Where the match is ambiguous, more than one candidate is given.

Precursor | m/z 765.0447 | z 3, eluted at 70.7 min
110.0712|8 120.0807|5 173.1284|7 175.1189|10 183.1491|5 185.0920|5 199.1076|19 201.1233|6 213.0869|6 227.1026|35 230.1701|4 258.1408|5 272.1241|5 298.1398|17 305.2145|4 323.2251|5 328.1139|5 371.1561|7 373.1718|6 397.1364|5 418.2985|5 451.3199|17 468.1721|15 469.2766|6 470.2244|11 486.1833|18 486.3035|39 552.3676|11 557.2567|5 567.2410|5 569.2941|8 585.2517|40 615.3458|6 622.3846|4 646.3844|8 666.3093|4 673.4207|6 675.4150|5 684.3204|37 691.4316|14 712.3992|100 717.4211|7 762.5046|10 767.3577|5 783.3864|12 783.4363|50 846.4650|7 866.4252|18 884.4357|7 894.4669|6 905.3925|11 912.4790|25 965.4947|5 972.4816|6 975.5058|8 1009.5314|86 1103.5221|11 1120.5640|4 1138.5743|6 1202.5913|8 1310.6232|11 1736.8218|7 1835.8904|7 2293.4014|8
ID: DPDSAVVVTVGDEPEAPEPITR, probability 99%
PTMs: none; Monoisotopic mass: 2292.1121 Da; Intensity explained: 77%; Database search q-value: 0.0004; From protein: Syntaphilin (Snph, B5DF41); Residues: 358-379; Protein's organism: Rattus norvegicus; Precursor neutral mass: 2292.112 Da; Order taken from the database: D1-P2, S4-A5, G11-D12, P19-T21
Fragment ions:
110.0712|8(?) 120.0807|5(?) 173.1284|7(internal VT-28) 175.1189|10(y1) 183.1491|5(?) 185.0920|5(a2) 199.1076|19(internal EP-28) 201.1233|6(internal VT) 213.0869|6(b2) 227.1026|35(internal EP) 230.1701|4(?) 258.1408|5(?) 272.1241|5(internal VGD) 298.1398|17(internal PEA) 305.2145|4(?) 323.2251|5(?) 328.1139|5(b3) 371.1561|7(internal PDSA) 373.1718|6(internal DSAV) 397.1364|5(b4-18) 418.2985|5(?) 451.3199|17(?) 468.1721|15(b5-18) 469.2766|6(y4-17) 470.2244|11(internal PDSAV) 486.1833|18(b5) 486.3035|39(y4) 552.3676|11(?) 557.2567|5(a6) 567.2410|5(b6-18) 569.2941|8(internal PDSAVV) 585.2517|40(b6) 615.3458|6(y5) 622.3846|4(?) 646.3844|8(?) 666.3093|4(b7-18) 673.4207|6(?) 675.4150|5(?) 684.3204|37(b7) 691.4316|14(?) 712.3992|100(y6) 717.4211|7(?) 762.5046|10(?) 767.3577|5(?) 783.3864|12(b8) 783.4363|50(y7) 846.4650|7(?) 866.4252|18(b9-18) 884.4357|7(b9) 894.4669|6(y8-18) 905.3925|11(?) 912.4790|25(y8) 965.4947|5(b10-18) 972.4816|6(?) 975.5058|8(?) 1009.5314|86(y9) 1103.5221|11(?) 1120.5640|4(y10-18) 1138.5743|6(y10) 1202.5913|8(?) 1310.6232|11(y12) 1736.8218|7(?) 1835.8904|7(?) 2293.4014|8(?)

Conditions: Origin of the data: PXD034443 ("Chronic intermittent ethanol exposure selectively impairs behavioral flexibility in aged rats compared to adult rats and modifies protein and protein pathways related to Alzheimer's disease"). The sample material stems from Rattus norvegicus. Recorded for this sample: material: hippocampus; time: young adult (8 weeks old at start); tmt mix: ethanol gavage and water gavage rats; fraction: 19. Cleavage enzyme: trypsin. Note that the instrument was Q Exactive HF.